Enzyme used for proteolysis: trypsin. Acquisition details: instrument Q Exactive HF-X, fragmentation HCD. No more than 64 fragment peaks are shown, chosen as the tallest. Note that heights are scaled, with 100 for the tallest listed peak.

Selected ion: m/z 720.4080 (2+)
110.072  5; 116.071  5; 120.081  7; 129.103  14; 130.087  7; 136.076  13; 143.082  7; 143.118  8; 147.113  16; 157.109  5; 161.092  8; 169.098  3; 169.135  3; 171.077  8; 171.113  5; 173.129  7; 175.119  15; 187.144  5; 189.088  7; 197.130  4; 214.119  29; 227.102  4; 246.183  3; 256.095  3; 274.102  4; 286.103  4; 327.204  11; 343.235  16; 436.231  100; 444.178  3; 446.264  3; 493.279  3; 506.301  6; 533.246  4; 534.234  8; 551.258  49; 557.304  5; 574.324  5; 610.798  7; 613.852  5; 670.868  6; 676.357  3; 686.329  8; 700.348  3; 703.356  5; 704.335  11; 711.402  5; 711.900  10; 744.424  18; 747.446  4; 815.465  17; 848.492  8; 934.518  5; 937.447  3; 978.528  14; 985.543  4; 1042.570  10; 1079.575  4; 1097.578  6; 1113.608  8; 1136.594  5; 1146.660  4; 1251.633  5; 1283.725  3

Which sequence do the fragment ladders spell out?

Precursor neutral mass is 1438.801 Da (m/z 720.4080, charge state 2+).

For the y series, read from the C-terminus and start from water plus a proton (19.018):
y1 147.113: +128.095 = K
y2 246.183: +99.070 = V
y3 343.235: +97.052 = P
y4 506.301: +163.066 = Y
y6 747.446: +241.145 = a gap (could be L/I + Q, in either order)
y7 848.492: +101.046 = T
y8 985.543: +137.051 = H
y9 1042.570: +57.027 = G
y10 1113.608: +71.038 = A
Going from the last y ion to the whole peptide (MH+): 326.20 = unidentified residues

b ions, from the N-terminus, starting at a proton (1.007):
b2 214.119: +213.112 = a gap (could be G + R, or N + V, in either order)
b3 327.204: +113.085 = L/I
b? 934.518: +607.314 = unidentified residues
b? 1097.578: +163.060 = Y
Whole peptide (MH+, less water) minus the last b ion: 324.22 = unidentified residues

These singly charged ions give only part of the sequence: [213.112]LAGHT[241.145]YPVK. Mass does not tell L from I, so L stands for either.

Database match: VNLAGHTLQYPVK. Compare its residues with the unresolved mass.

The gap of 213.112 is VN, calculated 213.111.
The gap of 241.145 is LQ, calculated 241.143.
Total: 1438.793 Da calculated, 1438.801 Da from the precursor.

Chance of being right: 90%
Assignments:
- 110.072: Imm-H
- 129.103: y1-18
- 130.087: y1-17
- 136.076: Imm-Y
- 147.113: y1
- 214.119: b2
- 246.183: y2
- 327.204: b3
- 343.235: y3
- 493.279: y8^2
- 506.301: y4
- 557.304: y10^2
- 613.852: y11^2
- 670.868: y12^2
- 711.402: precursor-18^2
- 711.900: precursor-17^2
- 747.446: y6
- 848.492: y7
- 934.518: b9
- 985.543: y8
- 1042.570: y9
- 1079.575: b10-18
- 1097.578: b10
- 1113.608: y10